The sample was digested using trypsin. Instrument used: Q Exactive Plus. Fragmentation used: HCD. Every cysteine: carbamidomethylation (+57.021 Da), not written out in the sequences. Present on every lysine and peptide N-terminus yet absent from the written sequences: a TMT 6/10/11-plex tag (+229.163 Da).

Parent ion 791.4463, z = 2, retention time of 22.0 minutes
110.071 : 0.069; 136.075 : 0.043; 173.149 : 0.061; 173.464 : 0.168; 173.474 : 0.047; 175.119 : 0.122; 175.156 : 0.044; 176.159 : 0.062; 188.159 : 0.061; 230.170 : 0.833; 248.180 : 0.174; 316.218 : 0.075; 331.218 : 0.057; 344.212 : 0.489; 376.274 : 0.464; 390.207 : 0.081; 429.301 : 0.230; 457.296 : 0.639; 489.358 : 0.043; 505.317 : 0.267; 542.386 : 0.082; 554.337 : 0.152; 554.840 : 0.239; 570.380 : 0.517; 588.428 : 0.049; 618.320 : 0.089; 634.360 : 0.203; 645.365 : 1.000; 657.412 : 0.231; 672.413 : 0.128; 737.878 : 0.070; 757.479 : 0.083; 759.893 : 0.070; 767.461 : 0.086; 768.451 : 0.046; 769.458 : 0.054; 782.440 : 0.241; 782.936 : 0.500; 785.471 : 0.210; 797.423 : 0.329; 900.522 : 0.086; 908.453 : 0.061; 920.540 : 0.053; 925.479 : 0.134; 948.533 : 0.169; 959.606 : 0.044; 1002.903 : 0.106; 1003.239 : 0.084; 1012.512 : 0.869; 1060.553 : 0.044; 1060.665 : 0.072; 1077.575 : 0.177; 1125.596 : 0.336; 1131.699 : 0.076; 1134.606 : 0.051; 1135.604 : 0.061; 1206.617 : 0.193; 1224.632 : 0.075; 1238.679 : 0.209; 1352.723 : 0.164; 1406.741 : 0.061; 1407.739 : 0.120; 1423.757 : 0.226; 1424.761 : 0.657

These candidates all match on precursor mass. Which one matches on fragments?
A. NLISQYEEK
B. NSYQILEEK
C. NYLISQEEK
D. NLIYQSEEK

A, which is NLISQYEEK.

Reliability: 99%
Assigned peaks: 136.08 -> imm(Y); 230.17 -> whole tag; 316.22 -> a1; 344.21 -> b1; 376.27 -> y1; 390.21 -> y4-H2O²⁺; 429.30 -> a2; 457.30 -> b2; 505.32 -> y2; 542.39 -> a3; 570.38 -> b3; 634.36 -> y3; 657.41 -> b4; 757.48 -> a5; 767.46 -> b5-H2O; 782.44 -> p-H2O²⁺; 782.94 -> p-NH3²⁺; 785.47 -> b5; 797.42 -> y4; 908.45 -> y5-NH3; 920.54 -> a6; 925.48 -> y5; 948.53 -> b6; 1012.51 -> y6; 1060.55 -> b7-NH3; 1077.58 -> b7; 1125.60 -> y7; 1206.62 -> b8; 1238.68 -> y8